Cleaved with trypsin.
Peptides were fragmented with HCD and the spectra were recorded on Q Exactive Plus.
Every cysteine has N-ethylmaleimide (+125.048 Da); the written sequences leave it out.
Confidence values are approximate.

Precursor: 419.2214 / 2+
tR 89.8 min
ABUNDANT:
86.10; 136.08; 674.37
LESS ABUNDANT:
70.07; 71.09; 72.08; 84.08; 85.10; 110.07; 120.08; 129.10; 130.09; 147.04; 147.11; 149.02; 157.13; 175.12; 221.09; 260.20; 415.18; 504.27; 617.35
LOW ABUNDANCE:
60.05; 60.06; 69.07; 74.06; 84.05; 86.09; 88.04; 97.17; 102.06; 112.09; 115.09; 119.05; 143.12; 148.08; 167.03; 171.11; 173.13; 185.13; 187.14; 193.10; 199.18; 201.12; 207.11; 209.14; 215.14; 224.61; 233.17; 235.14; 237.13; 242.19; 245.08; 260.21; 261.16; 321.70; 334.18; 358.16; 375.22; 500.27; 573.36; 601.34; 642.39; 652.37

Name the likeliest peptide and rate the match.
YGIEDIK
Confidence: 99%
Could also be: -

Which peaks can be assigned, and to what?
84.05 immonium E-H2O, 84.08 immonium K-NH3, 86.10 immonium L/I, 88.04 immonium D, 102.06 immonium E, 129.10 y1-H2O, 130.09 y1-NH3, 136.08 immonium Y, 143.12 int. GI-CO, 147.11 y1, 171.11 int. GI, 193.10 a2, 221.09 b2, 242.19 y2-H2O, 245.08 int. ED, 260.20 y2, 334.18 b3, 358.16 int. IED, 375.22 y3, 415.18 int. GIED, 504.27 y4, 617.35 y5, 674.37 y6

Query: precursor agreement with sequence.
Since the calculated m/z is 419.2213, the error works out to +0.3 ppm.